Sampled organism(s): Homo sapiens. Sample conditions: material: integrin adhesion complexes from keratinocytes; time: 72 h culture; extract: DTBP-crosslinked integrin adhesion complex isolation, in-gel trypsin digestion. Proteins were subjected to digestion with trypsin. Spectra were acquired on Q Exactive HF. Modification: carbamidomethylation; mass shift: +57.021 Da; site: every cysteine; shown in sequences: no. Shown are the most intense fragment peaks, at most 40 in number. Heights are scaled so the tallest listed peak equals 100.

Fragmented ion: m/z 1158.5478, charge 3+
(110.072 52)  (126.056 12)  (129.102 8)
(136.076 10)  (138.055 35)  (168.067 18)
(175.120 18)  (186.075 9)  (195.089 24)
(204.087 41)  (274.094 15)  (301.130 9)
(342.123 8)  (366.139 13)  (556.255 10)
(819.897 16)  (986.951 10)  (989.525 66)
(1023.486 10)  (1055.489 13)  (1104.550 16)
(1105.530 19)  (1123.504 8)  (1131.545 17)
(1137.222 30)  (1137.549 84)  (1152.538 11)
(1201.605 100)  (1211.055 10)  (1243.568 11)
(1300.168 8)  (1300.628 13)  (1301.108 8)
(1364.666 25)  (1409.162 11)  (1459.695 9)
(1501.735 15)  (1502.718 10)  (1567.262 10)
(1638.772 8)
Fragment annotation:
- y1 +R, 175.120
- y9, 989.525
- y10 +N[Deamidated], 1104.550
- y11 +P, 1201.605
- y12 +Y, 1364.666
- y13 +H, 1501.735
- y14 +H, 1638.772
- y14++, 819.897
- y24++, 1409.162
- y25++ +T, 1459.695
- b2 +HG, 195.089
- b3 +M[Oxidation], 342.123
- b5 +TL, 556.255
- b17++, 986.951
- b18++ +H, 1055.489
- precursor-H2O+++, 1152.538
- int. HY, 301.130
- immonium H, 110.072
- immonium Y, 136.076
Best match: HGM[Oxidation]TLTSMYQNSNIQIHHYPN[Deamidated]GIVTVNCAR (85%)
Share of listed intensity explained: 53%
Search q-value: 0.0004
Order taken from the database: H1-G2, T4-L5, S7-I16, G22-A29